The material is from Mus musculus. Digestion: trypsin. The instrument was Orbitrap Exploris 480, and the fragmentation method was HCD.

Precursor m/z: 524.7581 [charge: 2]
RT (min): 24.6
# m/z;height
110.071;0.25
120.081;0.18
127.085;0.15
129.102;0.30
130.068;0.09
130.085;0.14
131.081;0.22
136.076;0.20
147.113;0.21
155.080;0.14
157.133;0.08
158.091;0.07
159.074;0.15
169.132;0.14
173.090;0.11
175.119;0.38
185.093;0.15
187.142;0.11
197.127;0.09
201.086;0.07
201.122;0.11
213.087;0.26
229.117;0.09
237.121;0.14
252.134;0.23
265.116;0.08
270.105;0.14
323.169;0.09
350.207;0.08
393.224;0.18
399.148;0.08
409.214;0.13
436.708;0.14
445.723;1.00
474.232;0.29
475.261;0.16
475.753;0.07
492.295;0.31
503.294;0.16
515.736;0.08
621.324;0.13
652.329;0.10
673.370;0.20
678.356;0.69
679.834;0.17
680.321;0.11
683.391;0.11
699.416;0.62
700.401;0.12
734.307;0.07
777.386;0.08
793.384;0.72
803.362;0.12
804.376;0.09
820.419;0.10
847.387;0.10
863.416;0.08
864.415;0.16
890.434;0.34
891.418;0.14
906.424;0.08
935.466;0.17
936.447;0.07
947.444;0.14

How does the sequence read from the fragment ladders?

The precursor ion (m/z 524.7581, charge 2+) has a neutral mass of 1047.502 Da.

y ions, from the C-terminus, starting at water plus a proton (19.018):
y1 175.119: +156.101 = R
y3 393.224: +218.105 = a gap (could be A + F, in either order)
y4 492.295: +99.071 = V
y(n) 678.356: +186.061 = a gap (could be W, or A + D, or E + G, in either order)
y(n) 793.384: +115.028 = D
y(n) 890.434: +97.050 = P
y(n) 947.444: +57.010 = G
How far from the last y ion to MH+? 101.06 = T

The steps fix TGPD{186.061}V{218.105}R, where a mass stands for residues that they leave open.

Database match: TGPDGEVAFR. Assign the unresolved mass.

186.061: GE, 186.064 by calculation
218.105: AF, 218.106 by calculation
Peptide mass: 1047.499 Da (calculated).

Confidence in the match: 99%
Identified fragments: 120.081 = imm F, 127.085 = GP-CO internal, 131.081 = a2, 155.080 = GP internal, 158.091 = y1-NH3, 159.074 = b2, 175.119 = y1, 185.093 = PD-CO internal, 201.122 = EV-CO internal, 213.087 = PD internal, 229.117 = EV internal, 393.224 = y3, 399.148 = PDGE internal, 445.723 = y8^2+, 474.232 = y9^2+, 475.261 = y4-NH3, 492.295 = y4, 678.356 = y6, 793.384 = y7, 890.434 = y8, 947.444 = y9